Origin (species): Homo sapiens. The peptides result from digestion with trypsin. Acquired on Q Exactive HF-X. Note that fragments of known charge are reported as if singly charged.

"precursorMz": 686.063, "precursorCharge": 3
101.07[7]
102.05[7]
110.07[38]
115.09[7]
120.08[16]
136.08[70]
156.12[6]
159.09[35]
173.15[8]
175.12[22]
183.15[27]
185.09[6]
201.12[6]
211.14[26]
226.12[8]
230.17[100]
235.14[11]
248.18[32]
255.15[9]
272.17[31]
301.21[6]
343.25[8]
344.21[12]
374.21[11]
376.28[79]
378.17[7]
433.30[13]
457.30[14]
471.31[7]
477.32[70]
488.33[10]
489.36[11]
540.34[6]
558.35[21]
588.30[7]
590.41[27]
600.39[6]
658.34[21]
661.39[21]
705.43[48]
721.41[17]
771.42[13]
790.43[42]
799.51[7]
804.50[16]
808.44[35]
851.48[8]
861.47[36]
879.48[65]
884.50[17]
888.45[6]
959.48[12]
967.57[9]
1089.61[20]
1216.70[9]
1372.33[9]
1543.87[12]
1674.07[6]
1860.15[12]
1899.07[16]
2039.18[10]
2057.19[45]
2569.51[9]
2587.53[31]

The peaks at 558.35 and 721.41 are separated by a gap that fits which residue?
Between the peaks lies a gap of 163.06, matching tyrosine (Y), for which the residue mass is 163.06.

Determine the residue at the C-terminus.
Lysine [K].

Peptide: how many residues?
14 amino acid residues.

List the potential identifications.
[+229.1629]-NLTYSAPLYVDITK[+229.1629] (prob. 99%)

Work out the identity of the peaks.
- 136.08: Y immonium
- 183.15: internal PL-CO
- 211.14: internal PL
- 230.17: intact tag
- 344.21: b1
- 374.21: internal PLY
- 376.28: y1
- 378.17: internal YVD
- 457.30: b2
- 477.32: y2
- 540.34: b3-H2O
- 558.35: b3
- 588.30: internal PLYVD
- 590.41: y3
- 705.43: y4
- 721.41: b4
- 790.43: b5-H2O
- 804.50: y5
- 808.44: b5
- 851.48: a6
- 861.47: b6-H2O
- 879.48: b6
- 967.57: y6
- 1089.61: b8

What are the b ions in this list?
b1, b2, b3, b4, b5, b6 and b8.

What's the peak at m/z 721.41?
It is b4 at m/z 721.41: the first 4 residues (NLTY), charge 1+.

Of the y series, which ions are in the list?
y1, y2, y3, y4, y5 and y6.

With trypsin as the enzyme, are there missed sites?
The peptide contains none.